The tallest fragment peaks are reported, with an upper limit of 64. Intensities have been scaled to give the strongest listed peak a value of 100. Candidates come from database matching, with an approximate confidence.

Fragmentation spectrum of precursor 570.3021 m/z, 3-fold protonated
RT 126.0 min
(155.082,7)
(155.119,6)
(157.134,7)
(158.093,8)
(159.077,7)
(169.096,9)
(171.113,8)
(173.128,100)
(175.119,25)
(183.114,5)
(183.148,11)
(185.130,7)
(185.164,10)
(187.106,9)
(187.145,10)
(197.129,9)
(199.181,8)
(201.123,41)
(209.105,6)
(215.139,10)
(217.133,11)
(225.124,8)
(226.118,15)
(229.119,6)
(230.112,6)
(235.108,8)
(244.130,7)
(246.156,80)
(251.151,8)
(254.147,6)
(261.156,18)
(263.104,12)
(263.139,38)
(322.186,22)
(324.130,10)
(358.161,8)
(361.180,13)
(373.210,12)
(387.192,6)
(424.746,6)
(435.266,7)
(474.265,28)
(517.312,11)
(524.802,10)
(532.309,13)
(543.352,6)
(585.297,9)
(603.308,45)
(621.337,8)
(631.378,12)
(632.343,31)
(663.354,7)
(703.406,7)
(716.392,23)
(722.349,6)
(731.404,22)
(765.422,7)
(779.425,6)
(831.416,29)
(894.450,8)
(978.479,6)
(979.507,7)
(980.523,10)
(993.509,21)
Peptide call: KFAGIDVFDIELDAR
Certainty: 0.99
Precursor mass error: +0.8 ppm
Intensity explained: 38%
Cleavages seen: 10 of 14
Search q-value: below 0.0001
Protein match: NADP-dependent fused malic enzyme oxidoreductase phosphotransacetylase (maeB, Q1LQ12)
Species: Cupriavidus metallidurans
Annotated peaks:
y(2)	246.156
y(5)	603.308
b(6)	632.343
y(7)	831.416
y(4)	474.265
y(1)	175.119
y(6)	716.392
b(7)	731.404
b(9)	993.509
y(3)	361.180
b(5)	517.312
y(5)-H2O	585.297
internal-DIE	358.161
y(1)-NH3	158.093
y(8)	978.479

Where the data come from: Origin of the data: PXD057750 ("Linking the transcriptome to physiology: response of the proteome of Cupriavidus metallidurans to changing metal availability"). The analysed material came from Cupriavidus metallidurans CH34. Recorded for this sample: medium: Tris-buffered mineral salt medium with sodium gluconate. For digestion, trypsin was used. Mass spectrometer Orbitrap Exploris 480, fragmentation HCD.